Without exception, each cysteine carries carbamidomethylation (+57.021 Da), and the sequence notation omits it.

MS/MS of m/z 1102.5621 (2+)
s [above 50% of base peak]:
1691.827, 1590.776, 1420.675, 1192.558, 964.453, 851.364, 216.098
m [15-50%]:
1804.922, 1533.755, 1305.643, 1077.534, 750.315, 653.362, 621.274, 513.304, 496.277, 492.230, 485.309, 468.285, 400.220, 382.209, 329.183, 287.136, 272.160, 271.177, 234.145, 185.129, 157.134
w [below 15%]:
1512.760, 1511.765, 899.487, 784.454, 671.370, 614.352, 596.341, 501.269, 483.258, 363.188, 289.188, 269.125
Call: LASQLTGLDIDILTEEEESK, near certain, 99%
Mods: none
Theoretical neutral mass: 2203.1107 Da
Precursor error: -0.5 ppm
Explained intensity: 92%
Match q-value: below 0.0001
Organism: Paracoccus denitrificans
Precursor neutral mass: 2203.110 Da
Residues whose order the peaks leave open: L1-A2, S19-K20
Assignments: 234.15 is y2, 363.19 is y3, 492.23 is y4, 621.27 is y5, 750.32 is y6, 851.36 is y7, 964.45 is y8, 1077.53 is y9, 1192.56 is y10, 1305.64 is y11, 1420.68 is y12, 1533.76 is y13, 1590.78 is y14, 1691.83 is y15, 1804.92 is y16, 185.13 is b2, 272.16 is b3, 400.22 is b4, 513.30 is b5, 614.35 is b6, 671.37 is b7, 784.45 is b8, 899.49 is b9, 382.21 is b4-H2O, 496.28 is b5-NH3, 596.34 is b6-H2O, 653.36 is b7-H2O, 157.13 is a2, 485.31 is a5, 216.10 is internal-SQ, 269.13 is internal-ASQ-H2O, 287.14 is internal-ASQ, 329.18 is internal-SQL

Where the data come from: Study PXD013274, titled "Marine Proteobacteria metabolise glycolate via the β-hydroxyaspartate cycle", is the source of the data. Species of origin: Paracoccus denitrificans PD1222. The study asks how marine Proteobacteria assimilate glyoxylate derived from glycolate, and proposes the β-hydroxyaspartate cycle. The proteome of Paracoccus denitrificans grown on glycolate was compared with growth on succinate, with four replicate cultures per carbon source. The sample: strain: PD1222; material: cells; time: mid-exponential phase; extract: SDS lysate, tryptic peptides (SP3). The protease here was trypsin. MS instrument: Q Exactive.